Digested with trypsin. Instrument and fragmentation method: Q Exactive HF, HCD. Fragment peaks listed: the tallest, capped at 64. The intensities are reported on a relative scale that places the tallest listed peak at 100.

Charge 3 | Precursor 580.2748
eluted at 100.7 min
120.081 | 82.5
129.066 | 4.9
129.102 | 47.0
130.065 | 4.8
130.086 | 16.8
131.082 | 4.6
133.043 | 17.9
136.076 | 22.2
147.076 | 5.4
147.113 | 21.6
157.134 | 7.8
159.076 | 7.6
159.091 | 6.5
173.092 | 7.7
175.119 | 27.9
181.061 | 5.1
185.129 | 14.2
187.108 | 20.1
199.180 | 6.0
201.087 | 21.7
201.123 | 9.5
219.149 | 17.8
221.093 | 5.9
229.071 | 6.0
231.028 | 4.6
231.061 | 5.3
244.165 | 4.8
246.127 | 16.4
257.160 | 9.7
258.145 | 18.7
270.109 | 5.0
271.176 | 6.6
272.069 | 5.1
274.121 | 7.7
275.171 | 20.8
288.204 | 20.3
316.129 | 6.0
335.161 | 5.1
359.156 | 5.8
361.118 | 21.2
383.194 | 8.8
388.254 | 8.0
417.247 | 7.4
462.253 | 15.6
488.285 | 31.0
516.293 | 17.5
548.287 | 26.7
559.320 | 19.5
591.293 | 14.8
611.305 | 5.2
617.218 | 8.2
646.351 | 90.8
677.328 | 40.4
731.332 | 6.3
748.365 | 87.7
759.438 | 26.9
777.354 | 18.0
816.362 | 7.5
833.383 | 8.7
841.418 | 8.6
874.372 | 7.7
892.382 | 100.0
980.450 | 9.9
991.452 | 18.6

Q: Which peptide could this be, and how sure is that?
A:
1. KFWEADDVAEC(+57.02)LQK (99%)

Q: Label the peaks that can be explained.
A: F immonium at 120.08, y_1-H2O at 129.10, y_1-NH3 at 130.09, C(cam) immonium at 133.04, y_1 at 147.11, W immonium at 159.09, internal-EA-CO at 173.09, internal-EA at 201.09, internal-DD at 231.06, internal-C(+57.02)L-CO at 246.13, y_2-H2O at 257.16, y_2-NH3 at 258.15, internal-C(+57.02)L at 274.12, y_2 at 275.17, internal-WE at 316.13, internal-AEC(+57.02) at 361.12, y_3 at 388.25, b_3 at 462.25, y_4 at 548.29, b_4 at 591.29, y_5 at 677.33, y_6-NH3 at 731.33, y_6 at 748.37, b_6 at 777.35, b_7-H2O at 874.37, b_7 at 892.38, b_8 at 991.45

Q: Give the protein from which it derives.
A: Protein phosphatase ppm-1.G (ppm-1.G, P49595), residues 80 to 93.

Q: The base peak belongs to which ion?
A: The peak at m/z 892.382 is the ion b_7, which here means the first 7 residues (KFWEADD), charge 1+.

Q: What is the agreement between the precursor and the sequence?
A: The calculated m/z is 580.2750, so the error is -0.4 ppm.

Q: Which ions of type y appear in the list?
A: y1, y2, y3, y4, y5 and y6.